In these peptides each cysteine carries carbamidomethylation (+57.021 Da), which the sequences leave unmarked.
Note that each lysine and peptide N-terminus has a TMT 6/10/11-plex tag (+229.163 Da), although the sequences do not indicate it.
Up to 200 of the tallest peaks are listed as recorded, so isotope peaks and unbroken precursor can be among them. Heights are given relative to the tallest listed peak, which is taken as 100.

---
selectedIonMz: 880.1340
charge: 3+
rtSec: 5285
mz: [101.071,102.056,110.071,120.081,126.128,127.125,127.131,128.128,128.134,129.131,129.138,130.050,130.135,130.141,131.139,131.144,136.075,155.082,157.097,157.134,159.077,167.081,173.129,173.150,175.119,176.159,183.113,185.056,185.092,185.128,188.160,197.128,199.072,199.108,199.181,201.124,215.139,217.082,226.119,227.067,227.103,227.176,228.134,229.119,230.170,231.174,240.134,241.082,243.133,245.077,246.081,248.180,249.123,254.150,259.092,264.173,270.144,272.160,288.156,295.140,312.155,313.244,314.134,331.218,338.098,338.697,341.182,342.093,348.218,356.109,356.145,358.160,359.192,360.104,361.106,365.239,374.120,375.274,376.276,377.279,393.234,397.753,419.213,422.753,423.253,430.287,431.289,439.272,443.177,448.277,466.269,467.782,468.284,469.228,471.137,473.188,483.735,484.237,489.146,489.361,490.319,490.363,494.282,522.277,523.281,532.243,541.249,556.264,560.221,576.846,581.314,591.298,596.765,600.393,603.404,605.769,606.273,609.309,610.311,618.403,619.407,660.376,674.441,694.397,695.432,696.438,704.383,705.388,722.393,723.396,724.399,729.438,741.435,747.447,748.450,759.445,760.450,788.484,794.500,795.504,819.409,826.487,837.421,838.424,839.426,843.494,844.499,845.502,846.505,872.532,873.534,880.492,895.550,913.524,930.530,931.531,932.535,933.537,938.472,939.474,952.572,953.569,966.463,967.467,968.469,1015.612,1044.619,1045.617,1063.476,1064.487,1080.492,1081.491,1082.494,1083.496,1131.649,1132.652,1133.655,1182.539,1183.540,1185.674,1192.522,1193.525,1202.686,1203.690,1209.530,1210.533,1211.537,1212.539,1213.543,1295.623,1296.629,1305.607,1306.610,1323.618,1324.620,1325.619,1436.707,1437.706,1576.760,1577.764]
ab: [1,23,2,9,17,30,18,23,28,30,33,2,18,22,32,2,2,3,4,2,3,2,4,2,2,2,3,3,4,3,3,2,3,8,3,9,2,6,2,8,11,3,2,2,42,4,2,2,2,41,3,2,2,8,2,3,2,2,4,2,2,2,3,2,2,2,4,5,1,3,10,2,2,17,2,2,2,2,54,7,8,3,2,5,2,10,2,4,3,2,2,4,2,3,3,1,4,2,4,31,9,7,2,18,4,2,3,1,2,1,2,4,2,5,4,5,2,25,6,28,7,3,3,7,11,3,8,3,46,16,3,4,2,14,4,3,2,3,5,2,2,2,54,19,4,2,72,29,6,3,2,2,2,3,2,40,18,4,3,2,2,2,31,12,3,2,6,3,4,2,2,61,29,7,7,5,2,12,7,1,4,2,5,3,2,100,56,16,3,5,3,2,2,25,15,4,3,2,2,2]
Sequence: YESIDEDELLASLSPEELK
Match probability: 99%
Alternatives: none
Modifications: only the fixed ones
Calculated monoisotopic mass: 2637.3679 Da
Error: +4.7 ppm
Matched intensity: 89%
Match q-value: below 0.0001
Protein: Leiomodin-2 (Lmod2, Q3UHZ5)
Position in protein: 13-31
Explained peaks:
mz,ion
376.276,y1+
489.361,y2+
618.403,y3+
747.447,y4+
844.499,y5+
422.753,y5++
931.531,y6+
466.269,y6++
1044.619,y7+
1131.649,y8+
1202.686,y9+
393.234,b1+
522.277,b2+
609.309,b3+
722.393,b4+
837.421,b5+
966.463,b6+
1081.491,b7+
1210.533,b8+
1323.618,b9+
1436.707,b10+
600.393,y3-H2O+
729.438,y4-H2O+
826.487,y5-H2O+
913.524,y6-H2O+
591.298,b3-H2O+
704.383,b4-H2O+
819.409,b5-H2O+
1063.476,b7-H2O+
1192.522,b8-H2O+
1305.607,b9-H2O+
1576.760,b12-H2O+
365.239,a1+
494.282,a2+
581.314,a3+
694.397,a4+
938.472,a6+
1182.539,a8+
1295.623,a9+
157.097,int SP-CO
157.134,int LA-CO
159.077,int AS
167.081,int SP-H2O
173.129,int SI-CO
183.113,int SI-H2O
185.092,int SP
185.128,int LA
199.072,int ES-H2O
199.108,int PE-CO
199.181,int LL-CO
201.124,int SI
215.139,int EL-CO
217.082,int ES
227.067,int DE-H2O
227.103,int PE
227.176,int LL
229.119,int ID
241.082,int EE-H2O
243.133,int EL
245.077,int DE
254.150,int LAS-H2O
259.092,int EE
270.144,int SLS-H2O
272.160,int LAS
288.156,int SLS
314.134,int SPE
342.093,int DED-H2O
356.109,int EDE-H2O
356.145,int PEE
358.160,int IDE
359.192,int ASLS
360.104,int DED
374.120,int EDE
443.177,int SPEE
469.228,int PEEL
473.188,int IDED
489.146,int DEDE
102.056,immonium E
136.075,immonium Y
230.170,intact tag
126.128,reporter ion
127.125,reporter ion
127.131,reporter ion
128.128,reporter ion
128.134,reporter ion
129.131,reporter ion
129.138,reporter ion
130.135,reporter ion
130.141,reporter ion
131.139,reporter ion
131.144,reporter ion
231.174,intact tag 13C
246.081,int DE 13C
361.106,int DED 13C
377.279,y1+ 13C
423.253,y5++ 13C
490.363,y2+ 13C
523.281,b2+ 13C
610.311,b3+ 13C
619.407,y3+ 13C
705.388,b4-H2O+ 13C
723.396,b4+ 13C
724.399,b4+ 13C2
748.450,y4+ 13C
838.424,b5+ 13C
839.426,b5+ 13C2
845.502,y5+ 13C
846.505,y5+ 13C2
932.535,y6+ 13C
933.537,y6+ 13C2
939.474,a6+ 13C
967.467,b6+ 13C
968.469,b6+ 13C2
1045.617,y7+ 13C
1064.487,b7-H2O+ 13C
1082.494,b7+ 13C
1083.496,b7+ 13C2
1132.652,y8+ 13C
1133.655,y8+ 13C2
1183.540,a8+ 13C
1193.525,b8-H2O+ 13C
1203.690,y9+ 13C
1211.537,b8+ 13C
1212.539,b8+ 13C2
1213.543,b8+ 13C3
1296.629,a9+ 13C
1306.610,b9-H2O+ 13C
1324.620,b9+ 13C
1325.619,b9+ 13C2
1437.706,b10+ 13C
1577.764,b12-H2O+ 13C

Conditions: Sample origin: Mus musculus. Enzyme: trypsin. Measurements were performed with Q Exactive HF as the instrument.